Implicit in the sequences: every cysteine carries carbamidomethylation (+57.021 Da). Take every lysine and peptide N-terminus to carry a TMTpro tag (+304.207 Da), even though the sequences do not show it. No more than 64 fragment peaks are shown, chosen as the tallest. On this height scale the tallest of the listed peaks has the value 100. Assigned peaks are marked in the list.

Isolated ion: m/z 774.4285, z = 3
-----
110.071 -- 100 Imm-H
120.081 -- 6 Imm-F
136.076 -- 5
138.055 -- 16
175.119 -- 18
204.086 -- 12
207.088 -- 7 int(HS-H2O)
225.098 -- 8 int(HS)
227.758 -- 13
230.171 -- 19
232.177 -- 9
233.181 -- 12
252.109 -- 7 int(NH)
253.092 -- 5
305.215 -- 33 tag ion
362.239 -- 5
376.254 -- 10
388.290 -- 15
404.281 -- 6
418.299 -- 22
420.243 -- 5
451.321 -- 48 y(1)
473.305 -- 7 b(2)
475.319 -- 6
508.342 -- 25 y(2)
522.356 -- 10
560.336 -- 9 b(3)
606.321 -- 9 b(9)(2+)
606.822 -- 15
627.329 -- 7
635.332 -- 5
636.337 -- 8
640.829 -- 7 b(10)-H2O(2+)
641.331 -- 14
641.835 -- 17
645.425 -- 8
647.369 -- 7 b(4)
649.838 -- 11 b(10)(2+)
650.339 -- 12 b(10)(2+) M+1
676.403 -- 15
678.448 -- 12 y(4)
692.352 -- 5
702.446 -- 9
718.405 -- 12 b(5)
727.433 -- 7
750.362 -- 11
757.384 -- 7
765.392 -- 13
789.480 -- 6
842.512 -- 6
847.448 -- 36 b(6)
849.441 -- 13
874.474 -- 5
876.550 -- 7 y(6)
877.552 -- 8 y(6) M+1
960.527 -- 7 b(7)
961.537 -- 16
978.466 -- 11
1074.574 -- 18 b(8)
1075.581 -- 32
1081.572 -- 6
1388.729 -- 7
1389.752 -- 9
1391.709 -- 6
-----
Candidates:
1) PASSAEINHSFTPGLGK: 0.99
Modified residues: only the fixed ones; Theoretical neutral mass: 2320.2672 Da; Mass error: -1.5 ppm; Intensity explained: 47%; Bond coverage: 13 of 16; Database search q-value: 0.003; Stretches of unproven order: P1-A2, T12-P13, G14-L15

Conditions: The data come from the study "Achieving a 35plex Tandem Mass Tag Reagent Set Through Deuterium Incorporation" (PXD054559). The biological material was derived from Homo sapiens. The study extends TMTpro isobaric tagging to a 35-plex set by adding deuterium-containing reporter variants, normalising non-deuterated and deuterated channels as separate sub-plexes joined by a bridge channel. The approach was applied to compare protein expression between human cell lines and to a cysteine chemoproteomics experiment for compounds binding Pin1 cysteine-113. Sample conditions: material: cells. The proteins were cleaved with trypsin. Fragmentation technique: HCD.